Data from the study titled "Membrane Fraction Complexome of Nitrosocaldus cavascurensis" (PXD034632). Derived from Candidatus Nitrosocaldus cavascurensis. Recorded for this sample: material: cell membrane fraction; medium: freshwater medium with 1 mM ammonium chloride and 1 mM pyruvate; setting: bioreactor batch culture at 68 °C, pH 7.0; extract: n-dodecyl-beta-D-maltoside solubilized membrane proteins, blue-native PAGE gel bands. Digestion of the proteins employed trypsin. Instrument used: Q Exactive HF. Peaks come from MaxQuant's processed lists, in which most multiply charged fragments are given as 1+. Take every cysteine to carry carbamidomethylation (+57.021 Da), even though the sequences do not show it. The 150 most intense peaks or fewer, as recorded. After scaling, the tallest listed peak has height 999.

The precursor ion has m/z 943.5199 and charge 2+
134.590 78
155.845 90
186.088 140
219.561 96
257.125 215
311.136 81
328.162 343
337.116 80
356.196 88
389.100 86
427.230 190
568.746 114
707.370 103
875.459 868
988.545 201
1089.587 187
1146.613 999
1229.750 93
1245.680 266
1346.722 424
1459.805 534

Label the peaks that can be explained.
707.370 -> y7+, 875.459 -> y9+, 988.545 -> y10+, 1089.587 -> y11+, 1146.613 -> y12+, 1245.680 -> y13+, 1346.722 -> y14+, 1459.805 -> y15+, 186.088 -> b2+, 257.125 -> b3+, 328.162 -> b4+, 427.230 -> b5+, 311.136 -> b4-NH3+

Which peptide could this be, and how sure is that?
NAAAVLTVGTLPAGVTSTSR (near certain, 99%)

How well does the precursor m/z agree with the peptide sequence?
The mass error is -0.9 ppm, as the calculated m/z is 943.5207.

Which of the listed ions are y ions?
y7, y9, y10, y11, y12, y13, y14 and y15.

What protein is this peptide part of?
Putative Surface associated S-layer protein (NCAV_0187, A0A2K5AP30), residues 264 to 283.